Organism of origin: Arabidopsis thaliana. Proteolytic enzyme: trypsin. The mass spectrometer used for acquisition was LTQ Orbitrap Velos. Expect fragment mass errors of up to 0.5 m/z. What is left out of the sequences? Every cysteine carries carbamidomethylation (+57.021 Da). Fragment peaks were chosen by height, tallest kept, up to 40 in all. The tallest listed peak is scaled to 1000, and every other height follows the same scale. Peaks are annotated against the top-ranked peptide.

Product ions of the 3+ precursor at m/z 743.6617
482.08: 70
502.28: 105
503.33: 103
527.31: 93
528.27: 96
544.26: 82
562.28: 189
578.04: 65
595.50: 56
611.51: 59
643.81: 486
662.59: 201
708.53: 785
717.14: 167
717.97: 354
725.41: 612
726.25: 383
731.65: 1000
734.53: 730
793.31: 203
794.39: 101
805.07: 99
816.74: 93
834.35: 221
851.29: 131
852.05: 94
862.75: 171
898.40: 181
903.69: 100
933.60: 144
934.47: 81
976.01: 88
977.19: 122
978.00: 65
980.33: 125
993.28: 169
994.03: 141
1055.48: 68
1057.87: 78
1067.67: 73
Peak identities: y6 (562.28); y7 +Y (725.41); y11 (1055.48); y11^2+ (528.27); y12^2+ +V (578.04); b5 (502.28); b18^2+ (834.35); b20^2+ +GA (898.40); y6-H2O (544.26); b16-H2O^2+ (708.53)
Matches:
  SGPPYSN(deam)GAAN(deam)GVGDSAYGAASTR, 75%